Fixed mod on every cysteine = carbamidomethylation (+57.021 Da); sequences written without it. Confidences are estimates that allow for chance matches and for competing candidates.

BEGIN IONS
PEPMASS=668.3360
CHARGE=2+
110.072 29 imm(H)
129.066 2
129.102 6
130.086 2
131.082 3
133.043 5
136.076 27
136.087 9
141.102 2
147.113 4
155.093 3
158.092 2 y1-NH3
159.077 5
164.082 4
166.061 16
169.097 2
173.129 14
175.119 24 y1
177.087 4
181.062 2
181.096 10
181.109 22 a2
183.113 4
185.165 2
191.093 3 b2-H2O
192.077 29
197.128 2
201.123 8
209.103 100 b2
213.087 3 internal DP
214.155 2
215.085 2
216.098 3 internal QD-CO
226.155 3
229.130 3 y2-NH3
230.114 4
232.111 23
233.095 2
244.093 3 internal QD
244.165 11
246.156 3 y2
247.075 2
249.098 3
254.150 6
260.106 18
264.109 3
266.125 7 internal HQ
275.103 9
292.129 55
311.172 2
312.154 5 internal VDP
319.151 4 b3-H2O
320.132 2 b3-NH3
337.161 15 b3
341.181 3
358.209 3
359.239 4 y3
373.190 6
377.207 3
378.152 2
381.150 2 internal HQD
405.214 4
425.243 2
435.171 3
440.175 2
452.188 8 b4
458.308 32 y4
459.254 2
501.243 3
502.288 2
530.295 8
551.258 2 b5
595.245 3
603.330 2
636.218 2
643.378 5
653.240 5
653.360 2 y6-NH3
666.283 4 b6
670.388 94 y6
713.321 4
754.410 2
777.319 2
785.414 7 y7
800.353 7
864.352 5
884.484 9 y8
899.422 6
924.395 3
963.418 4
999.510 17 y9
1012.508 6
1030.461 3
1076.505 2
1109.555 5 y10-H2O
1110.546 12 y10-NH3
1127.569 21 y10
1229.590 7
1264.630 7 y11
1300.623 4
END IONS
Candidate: AHQDVDPDVLAR 99%
Mods: none
Chemical formula: C56H90N18O20
Theoretical neutral mass: 1334.6579 Da
Precursor mass error: -0.3 ppm
Share of listed intensity explained: 52%
Cleavages seen: 10 of 11
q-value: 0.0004
Taxon: Spodoptera frugiperda
Neutral mass: 1334.657 Da
Stretches of unproven order: P7-D8

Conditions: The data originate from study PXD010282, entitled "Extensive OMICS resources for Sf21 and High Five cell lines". Species listed for the study: Spodoptera frugiperda and Trichoplusia ni. Experimental condition: strain: Sf21; material: cells; extract: tryptic peptides, high pH reversed-phase prefractionated; method: MaxQuant Andromeda peak list, HCD FTMS. The protease here was trypsin. Peaks come from MaxQuant's processed lists, in which most multiply charged fragments are given as 1+.